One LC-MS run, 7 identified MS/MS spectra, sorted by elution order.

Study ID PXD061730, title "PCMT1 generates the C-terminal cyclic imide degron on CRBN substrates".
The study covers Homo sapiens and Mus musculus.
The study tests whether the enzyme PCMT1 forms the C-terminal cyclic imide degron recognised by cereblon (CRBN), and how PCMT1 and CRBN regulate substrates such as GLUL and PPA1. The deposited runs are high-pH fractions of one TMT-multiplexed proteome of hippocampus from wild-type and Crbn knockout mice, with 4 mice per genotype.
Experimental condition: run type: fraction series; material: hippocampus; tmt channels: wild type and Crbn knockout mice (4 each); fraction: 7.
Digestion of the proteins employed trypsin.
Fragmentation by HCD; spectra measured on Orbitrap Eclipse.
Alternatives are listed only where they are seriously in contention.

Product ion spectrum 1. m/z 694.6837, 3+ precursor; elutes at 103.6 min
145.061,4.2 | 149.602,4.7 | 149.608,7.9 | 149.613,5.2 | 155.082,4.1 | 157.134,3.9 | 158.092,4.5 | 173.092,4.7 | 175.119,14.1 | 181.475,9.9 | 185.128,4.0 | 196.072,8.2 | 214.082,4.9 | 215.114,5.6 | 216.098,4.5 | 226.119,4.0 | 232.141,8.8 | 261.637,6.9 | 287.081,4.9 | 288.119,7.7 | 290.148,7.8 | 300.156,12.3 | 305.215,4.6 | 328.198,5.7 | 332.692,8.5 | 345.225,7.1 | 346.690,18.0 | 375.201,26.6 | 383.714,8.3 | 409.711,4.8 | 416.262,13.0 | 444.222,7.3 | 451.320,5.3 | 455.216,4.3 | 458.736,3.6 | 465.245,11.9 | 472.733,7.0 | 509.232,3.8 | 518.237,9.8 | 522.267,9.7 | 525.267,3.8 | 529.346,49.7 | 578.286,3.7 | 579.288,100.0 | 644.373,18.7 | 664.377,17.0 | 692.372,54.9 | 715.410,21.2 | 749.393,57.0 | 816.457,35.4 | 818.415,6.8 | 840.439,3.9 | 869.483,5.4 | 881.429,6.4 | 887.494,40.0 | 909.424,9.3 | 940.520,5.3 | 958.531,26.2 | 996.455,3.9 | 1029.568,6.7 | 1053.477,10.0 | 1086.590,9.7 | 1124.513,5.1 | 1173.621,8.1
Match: (+304.21)-C(+57.02)GGLGC(+57.02)SGAAATADLALGR
ID confidence: 99%
Competing matches: none
Formula: C78[13C]7H145N25[15N]2O29S2 | Error: -1.2 ppm | Protein: Laminin subunit beta-2 (Lamb2, Q61292)
Assignments:
m/z 145.061: internal-SG
m/z 155.082: internal-AT-H2O
m/z 157.134: internal-LA-CO
m/z 158.092: y1-NH3+
m/z 173.092: internal-AT
m/z 175.119: y1+
m/z 185.128: internal-LA
m/z 215.114: y2-NH3+
m/z 216.098: internal-SGA
m/z 232.141: y2+
m/z 288.119: internal-TAD
m/z 300.156: internal-ADL
m/z 305.215: whole tag
m/z 328.198: y3-NH3+
m/z 345.225: y3+
m/z 416.262: y4+
m/z 465.245: b1+
m/z 522.267: b2+
m/z 529.346: y5+
m/z 579.288: b3+
m/z 644.373: y6+
m/z 664.377: a4+
m/z 692.372: b4+
m/z 715.410: y7+
m/z 749.393: b5+
m/z 816.457: y8+
m/z 869.483: y9-H2O+
m/z 881.429: a6+
m/z 887.494: y9+
m/z 909.424: b6+
m/z 940.520: y10-H2O+
m/z 958.531: y10+
m/z 996.455: b7+
m/z 1029.568: y11+
m/z 1053.477: b8+
m/z 1086.590: y12+
m/z 1124.513: b9+
m/z 1173.621: y13+

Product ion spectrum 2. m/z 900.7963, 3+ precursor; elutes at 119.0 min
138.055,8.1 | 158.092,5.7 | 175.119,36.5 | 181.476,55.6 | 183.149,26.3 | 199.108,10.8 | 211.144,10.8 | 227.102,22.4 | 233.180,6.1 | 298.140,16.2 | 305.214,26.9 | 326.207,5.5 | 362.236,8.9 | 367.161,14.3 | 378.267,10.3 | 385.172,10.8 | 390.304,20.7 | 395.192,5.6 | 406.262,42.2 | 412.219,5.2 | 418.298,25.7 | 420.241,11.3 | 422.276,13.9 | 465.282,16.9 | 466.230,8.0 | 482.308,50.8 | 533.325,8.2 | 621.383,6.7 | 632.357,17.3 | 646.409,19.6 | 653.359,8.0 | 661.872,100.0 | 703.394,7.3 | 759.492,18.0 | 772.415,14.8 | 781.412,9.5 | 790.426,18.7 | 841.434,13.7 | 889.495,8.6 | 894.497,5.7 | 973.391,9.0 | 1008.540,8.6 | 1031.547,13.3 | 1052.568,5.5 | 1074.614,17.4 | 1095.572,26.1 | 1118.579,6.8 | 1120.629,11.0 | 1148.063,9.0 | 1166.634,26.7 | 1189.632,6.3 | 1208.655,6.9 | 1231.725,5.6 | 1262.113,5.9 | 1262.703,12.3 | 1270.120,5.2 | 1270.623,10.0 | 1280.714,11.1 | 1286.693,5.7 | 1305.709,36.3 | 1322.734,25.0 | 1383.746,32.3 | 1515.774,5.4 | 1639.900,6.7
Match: (+304.21)-TPEASVMNEDPISNLC(+57.02)RPPLR
ID confidence: 90%
Competing matches: none
Formula: C108[13C]7H191N31[15N]2O37S2 | Error: -0.9 ppm | Protein: Torsin-1A-interacting protein 1 (Tor1aip1, Q921T2)
Assignments:
m/z 158.092: y1-NH3+
m/z 175.119: y1+
m/z 183.149: internal-PI-CO
m/z 199.108: internal-PE-CO
m/z 211.144: internal-PI
m/z 227.102: internal-PE
m/z 298.140: internal-PEA
m/z 305.214: whole tag
m/z 378.267: a1+
m/z 385.172: internal-PEAS
m/z 406.262: b1+
m/z 412.219: internal-PISN
m/z 465.282: y4-NH3+
m/z 482.308: y4+
m/z 621.383: y5-NH3+
m/z 632.357: b3+
m/z 653.359: y11-NH3++
m/z 661.872: y11++
m/z 703.394: b4+
m/z 772.415: b5-H2O+
m/z 781.412: y6-NH3+
m/z 790.426: b5+
m/z 889.495: b6+
m/z 894.497: y7-NH3+
m/z 1008.540: y8-NH3+
m/z 1095.572: y9-NH3+
m/z 1148.063: y20++
m/z 1208.655: y10-NH3+
m/z 1305.709: y11-NH3+
m/z 1322.734: y11+

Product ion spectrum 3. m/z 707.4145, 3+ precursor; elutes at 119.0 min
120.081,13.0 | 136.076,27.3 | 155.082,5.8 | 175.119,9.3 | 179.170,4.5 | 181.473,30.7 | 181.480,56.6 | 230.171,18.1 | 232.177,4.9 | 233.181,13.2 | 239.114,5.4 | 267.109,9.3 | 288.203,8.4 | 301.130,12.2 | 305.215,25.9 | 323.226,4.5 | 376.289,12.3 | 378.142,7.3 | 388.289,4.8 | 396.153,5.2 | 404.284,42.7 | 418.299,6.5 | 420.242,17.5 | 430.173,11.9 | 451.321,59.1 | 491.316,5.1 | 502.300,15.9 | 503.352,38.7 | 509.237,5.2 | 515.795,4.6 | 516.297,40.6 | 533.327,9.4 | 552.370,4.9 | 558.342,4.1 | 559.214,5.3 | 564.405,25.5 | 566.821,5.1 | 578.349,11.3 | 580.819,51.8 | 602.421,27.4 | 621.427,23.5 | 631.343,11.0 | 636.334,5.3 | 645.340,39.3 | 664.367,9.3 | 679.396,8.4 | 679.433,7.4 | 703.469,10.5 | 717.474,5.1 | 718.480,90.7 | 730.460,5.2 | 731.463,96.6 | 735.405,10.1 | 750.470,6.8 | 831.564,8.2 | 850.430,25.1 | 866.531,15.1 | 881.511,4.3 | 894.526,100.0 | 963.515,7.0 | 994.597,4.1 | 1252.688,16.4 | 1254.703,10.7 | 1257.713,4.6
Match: (+304.21)-VVVEYHEELPGLK(+304.21)
ID confidence: 99%
Competing matches: none
Formula: C86[13C]14H160N18[15N]4O27 | Error: +2.0 ppm | Protein: Nuclear cap-binding protein subunit 3 (Ncbp3, Q8BZR9)
Assignments:
m/z 136.076: immonium Y
m/z 155.082: internal-PG
m/z 239.114: internal-HE-CO
m/z 267.109: internal-HE
m/z 301.130: internal-YH
m/z 305.215: whole tag
m/z 376.289: a1+
m/z 378.142: internal-HEE-H2O
m/z 396.153: internal-HEE
m/z 404.284: b1+
m/z 430.173: internal-EYH
m/z 451.321: y1+
m/z 503.352: b2+
m/z 509.237: internal-HEEL
m/z 516.297: b6++
m/z 559.214: internal-EYHE
m/z 564.405: y2+
m/z 580.819: b7++
m/z 602.421: b3+
m/z 621.427: y3+
m/z 636.334: b8-H2O++
m/z 645.340: b8++
m/z 703.469: a4+
m/z 718.480: y4+
m/z 731.463: b4+
m/z 831.564: y5+
m/z 866.531: a5+
m/z 894.526: b5+

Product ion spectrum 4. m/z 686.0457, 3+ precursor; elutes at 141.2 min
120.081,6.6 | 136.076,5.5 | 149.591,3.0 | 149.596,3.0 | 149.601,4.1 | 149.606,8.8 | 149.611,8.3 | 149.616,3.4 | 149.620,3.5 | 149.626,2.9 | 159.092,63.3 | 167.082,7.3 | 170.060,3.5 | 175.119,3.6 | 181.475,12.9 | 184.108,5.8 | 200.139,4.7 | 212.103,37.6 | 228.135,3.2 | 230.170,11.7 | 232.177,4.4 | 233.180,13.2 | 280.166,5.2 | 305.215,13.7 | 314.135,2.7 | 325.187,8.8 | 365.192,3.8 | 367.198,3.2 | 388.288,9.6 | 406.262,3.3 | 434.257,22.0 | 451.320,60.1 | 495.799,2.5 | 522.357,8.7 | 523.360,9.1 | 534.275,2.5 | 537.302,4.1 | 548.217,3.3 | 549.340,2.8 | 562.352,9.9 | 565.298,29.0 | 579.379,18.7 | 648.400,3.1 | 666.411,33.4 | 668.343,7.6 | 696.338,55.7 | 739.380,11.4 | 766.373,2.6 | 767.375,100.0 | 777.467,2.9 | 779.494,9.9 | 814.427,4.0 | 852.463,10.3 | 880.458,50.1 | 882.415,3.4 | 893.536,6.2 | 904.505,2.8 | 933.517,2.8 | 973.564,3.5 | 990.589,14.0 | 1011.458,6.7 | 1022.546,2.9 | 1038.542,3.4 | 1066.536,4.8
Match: (+304.21)-EMMAIWPNLSQK(+304.21)
ID confidence: 99%
Competing matches: none
Formula: C80[13C]14H152N18[15N]4O24S2 | Error: +0.5 ppm
Assignments:
m/z 159.092: immonium W
m/z 184.108: internal-PN-CO
m/z 200.139: internal-NL-CO
m/z 212.103: internal-PN
m/z 228.135: internal-NL
m/z 305.215: whole tag
m/z 325.187: internal-PNL
m/z 406.262: a1+
m/z 434.257: b1+
m/z 451.320: y1+
m/z 495.799: y6++
m/z 537.302: a2+
m/z 562.352: y2-NH3+
m/z 565.298: b2+
m/z 579.379: y2+
m/z 648.400: y3-H2O+
m/z 666.411: y3+
m/z 668.343: a3+
m/z 696.338: b3+
m/z 739.380: a4+
m/z 767.375: b4+
m/z 779.494: y4+
m/z 852.463: a5+
m/z 880.458: b5+
m/z 893.536: y5+
m/z 973.564: y6-NH3+
m/z 990.589: y6+
m/z 1038.542: a6+
m/z 1066.536: b6+

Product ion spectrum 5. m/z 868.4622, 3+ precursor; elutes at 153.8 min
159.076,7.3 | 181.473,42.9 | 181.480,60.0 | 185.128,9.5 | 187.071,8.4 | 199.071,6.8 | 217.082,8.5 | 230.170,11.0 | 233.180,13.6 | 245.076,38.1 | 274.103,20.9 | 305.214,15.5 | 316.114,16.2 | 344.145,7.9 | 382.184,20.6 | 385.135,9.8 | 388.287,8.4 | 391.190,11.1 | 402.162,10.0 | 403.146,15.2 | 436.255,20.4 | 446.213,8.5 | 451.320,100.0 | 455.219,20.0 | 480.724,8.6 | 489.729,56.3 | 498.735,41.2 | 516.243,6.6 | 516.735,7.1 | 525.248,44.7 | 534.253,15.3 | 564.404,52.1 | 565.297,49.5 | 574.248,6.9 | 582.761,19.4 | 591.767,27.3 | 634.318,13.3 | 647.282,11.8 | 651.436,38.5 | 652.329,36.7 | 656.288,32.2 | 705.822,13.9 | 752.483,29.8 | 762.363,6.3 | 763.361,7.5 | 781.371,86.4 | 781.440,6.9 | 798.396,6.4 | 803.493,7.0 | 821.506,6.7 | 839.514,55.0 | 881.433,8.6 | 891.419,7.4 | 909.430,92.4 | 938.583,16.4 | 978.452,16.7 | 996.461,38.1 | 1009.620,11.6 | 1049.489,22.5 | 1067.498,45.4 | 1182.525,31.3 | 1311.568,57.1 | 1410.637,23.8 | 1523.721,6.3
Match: (+304.21)-MESEQSADEVLAAVSTSLK(+304.21)
ID confidence: 99%
Competing matches: none
Formula: C98[13C]14H189N23[15N]4O40S | Error: -0.4 ppm | Protein: Ectonucleoside triphosphate diphosphohydrolase 1 (Entpd1, P55772)
Assignments:
m/z 159.076: internal-SA
m/z 185.128: internal-LA
m/z 187.071: internal-AD
m/z 199.071: internal-ES-H2O
m/z 217.082: internal-ES
m/z 245.076: internal-DE
m/z 274.103: internal-SAD
m/z 305.214: whole tag
m/z 316.114: internal-ADE
m/z 344.145: internal-DEV
m/z 402.162: internal-QSAD
m/z 403.146: internal-SADE
m/z 436.255: b1+
m/z 451.320: y1+
m/z 564.404: y2+
m/z 565.297: b2+
m/z 634.318: b3-H2O+
m/z 651.436: y3+
m/z 652.329: b3+
m/z 752.483: y4+
m/z 763.361: b4-H2O+
m/z 781.371: b4+
m/z 821.506: y5-H2O+
m/z 839.514: y5+
m/z 881.433: a5+
m/z 891.419: b5-H2O+
m/z 909.430: b5+
m/z 938.583: y6+
m/z 978.452: b6-H2O+
m/z 996.461: b6+
m/z 1009.620: y7+
m/z 1049.489: b7-H2O+
m/z 1067.498: b7+
m/z 1182.525: b8+
m/z 1311.568: b9+
m/z 1410.637: b10+
m/z 1523.721: b11+

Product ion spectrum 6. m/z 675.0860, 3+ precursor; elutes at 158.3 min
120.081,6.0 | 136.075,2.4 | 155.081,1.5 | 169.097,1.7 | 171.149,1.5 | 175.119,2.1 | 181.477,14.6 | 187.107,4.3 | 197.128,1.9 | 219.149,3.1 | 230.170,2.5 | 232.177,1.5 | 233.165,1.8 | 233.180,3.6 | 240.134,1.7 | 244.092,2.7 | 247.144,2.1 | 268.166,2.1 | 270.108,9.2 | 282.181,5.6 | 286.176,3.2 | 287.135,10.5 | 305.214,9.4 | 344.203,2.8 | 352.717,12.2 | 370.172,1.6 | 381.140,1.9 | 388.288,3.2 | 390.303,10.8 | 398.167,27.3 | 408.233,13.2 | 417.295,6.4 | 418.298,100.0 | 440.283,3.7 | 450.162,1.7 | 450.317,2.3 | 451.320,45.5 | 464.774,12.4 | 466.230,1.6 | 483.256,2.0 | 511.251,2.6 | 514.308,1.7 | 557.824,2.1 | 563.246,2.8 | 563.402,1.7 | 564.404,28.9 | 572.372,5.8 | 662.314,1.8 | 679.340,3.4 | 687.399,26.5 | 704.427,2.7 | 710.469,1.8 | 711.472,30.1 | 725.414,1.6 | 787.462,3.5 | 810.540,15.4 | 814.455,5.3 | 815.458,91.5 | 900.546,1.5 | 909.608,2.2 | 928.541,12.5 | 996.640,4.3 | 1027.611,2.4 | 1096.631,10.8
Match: (+304.21)-IPGDQIVSVVFIK(+304.21)
ID confidence: 99%
Competing matches: none
Formula: C83[13C]14H161N17[15N]4O24 | Error: -0.6 ppm | Protein: Basement membrane-specific heparan sulfate proteoglycan core protein (Hspg2, Q05793)
Assignments:
m/z 120.081: immonium F
m/z 155.081: internal-PG
m/z 169.097: internal-VS-H2O
m/z 187.107: internal-VS
m/z 219.149: internal-VF-CO
m/z 244.092: internal-DQ
m/z 247.144: internal-VF
m/z 268.166: internal-VSV-H2O
m/z 270.108: internal-PGD
m/z 286.176: internal-VSV
m/z 305.214: whole tag
m/z 390.303: a1+
m/z 398.167: internal-PGDQ
m/z 418.298: b1+
m/z 451.320: y1+
m/z 511.251: internal-PGDQI
m/z 564.404: y2+
m/z 572.372: b3+
m/z 687.399: b4+
m/z 711.472: y3+
m/z 787.462: a5+
m/z 810.540: y4+
m/z 815.458: b5+
m/z 900.546: a6+
m/z 909.608: y5+
m/z 928.541: b6+
m/z 996.640: y6+
m/z 1027.611: b7+
m/z 1096.631: b8-H2O+

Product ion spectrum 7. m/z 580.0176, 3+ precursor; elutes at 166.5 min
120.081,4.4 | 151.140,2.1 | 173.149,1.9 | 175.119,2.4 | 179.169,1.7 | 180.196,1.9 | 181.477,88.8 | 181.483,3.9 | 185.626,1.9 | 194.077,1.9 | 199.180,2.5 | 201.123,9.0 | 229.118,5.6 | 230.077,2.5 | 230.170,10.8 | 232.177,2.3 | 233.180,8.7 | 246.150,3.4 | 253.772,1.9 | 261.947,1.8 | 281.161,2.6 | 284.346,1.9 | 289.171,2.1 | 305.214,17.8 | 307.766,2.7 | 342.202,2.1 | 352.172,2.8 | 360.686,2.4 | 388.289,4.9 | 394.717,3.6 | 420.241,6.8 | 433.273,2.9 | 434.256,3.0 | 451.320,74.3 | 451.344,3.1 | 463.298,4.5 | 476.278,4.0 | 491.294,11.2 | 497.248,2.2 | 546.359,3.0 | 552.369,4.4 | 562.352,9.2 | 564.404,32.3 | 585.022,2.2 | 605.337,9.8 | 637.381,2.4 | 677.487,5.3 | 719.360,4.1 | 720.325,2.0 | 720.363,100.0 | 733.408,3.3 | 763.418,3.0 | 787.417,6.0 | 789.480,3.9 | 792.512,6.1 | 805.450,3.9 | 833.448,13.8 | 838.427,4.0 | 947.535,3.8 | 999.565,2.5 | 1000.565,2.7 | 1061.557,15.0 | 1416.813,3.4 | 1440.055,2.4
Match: (+304.21)-WNDILDLLK(+304.21)
ID confidence: 99%
Competing matches: none
Formula: C69[13C]14H134N14[15N]4O21 | Error: -0.7 ppm | Protein: Small ribosomal subunit protein mS39 (Ptcd3, Q14C51)
Assignments:
m/z 201.123: internal-DI-CO
m/z 229.118: internal-DI
m/z 230.077: internal-ND
m/z 305.214: whole tag
m/z 342.202: internal-DIL
m/z 451.320: y1+
m/z 463.298: a1+
m/z 491.294: b1+
m/z 564.404: y2+
m/z 605.337: b2+
m/z 677.487: y3+
m/z 720.363: b3+
m/z 792.512: y4+
m/z 805.450: a4+
m/z 833.448: b4+
m/z 1061.557: b6+